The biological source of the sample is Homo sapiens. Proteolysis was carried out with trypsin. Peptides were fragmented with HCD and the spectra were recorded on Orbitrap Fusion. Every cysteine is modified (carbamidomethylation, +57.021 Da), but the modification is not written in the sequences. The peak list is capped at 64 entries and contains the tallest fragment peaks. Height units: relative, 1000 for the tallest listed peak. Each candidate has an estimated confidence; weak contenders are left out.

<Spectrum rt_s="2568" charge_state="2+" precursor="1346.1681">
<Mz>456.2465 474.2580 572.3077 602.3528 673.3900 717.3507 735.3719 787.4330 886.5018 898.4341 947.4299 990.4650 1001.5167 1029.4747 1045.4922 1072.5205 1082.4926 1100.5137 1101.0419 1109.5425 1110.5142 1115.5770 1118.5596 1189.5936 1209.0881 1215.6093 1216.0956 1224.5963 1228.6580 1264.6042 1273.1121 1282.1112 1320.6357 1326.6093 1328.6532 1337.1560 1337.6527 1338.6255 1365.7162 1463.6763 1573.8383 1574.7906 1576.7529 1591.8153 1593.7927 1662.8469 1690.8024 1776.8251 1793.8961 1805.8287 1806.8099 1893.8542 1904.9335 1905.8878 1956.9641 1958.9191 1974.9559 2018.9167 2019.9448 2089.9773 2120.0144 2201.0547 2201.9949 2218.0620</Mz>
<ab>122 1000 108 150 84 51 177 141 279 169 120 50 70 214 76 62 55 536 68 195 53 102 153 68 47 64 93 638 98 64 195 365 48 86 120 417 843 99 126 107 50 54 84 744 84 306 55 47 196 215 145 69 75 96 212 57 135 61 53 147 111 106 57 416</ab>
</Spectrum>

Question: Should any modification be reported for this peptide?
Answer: Yes, modified as follows: deamidation on N2.

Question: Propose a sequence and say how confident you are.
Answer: KN(+0.98)GGTLYYMAPEHLNDVNAKPTEK 99%

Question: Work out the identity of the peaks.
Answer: y4 474.2580; parent-17(2+) 1337.6527; y14 1591.8153; y22(2+) 1224.5963; b10 1100.5137; parent-18(2+) 1337.1560; b20 2218.0620; y23(2+) 1282.1112; y15 1662.8469; y8 886.5018; b16 1805.8287; b9 1029.4747; y17 1956.9641; y16 1793.8961; b20(2+) 1109.5425; b23(2+) 1273.1121; b7 735.3719; b8 898.4341; y5 602.3528; b19 2089.9773; y7 787.4330; y12 1365.7162; y4-18 456.2465; y18 2120.0144; b6 572.3077; b13 1463.6763; b20-17 2201.0547; y10 1115.5770; y11 1228.6580; y22-17(2+) 1216.0956; b12 1326.6093; y6 673.3900; b14 1576.7529; b19(2+) 1045.4922; b23-17(2+) 1264.6042; y22-18(2+) 1215.6093; a10 1072.5205; b18 2018.9167; b15 1690.8024; b10-18 1082.4926; y14-17 1574.7906; b7-18 717.3507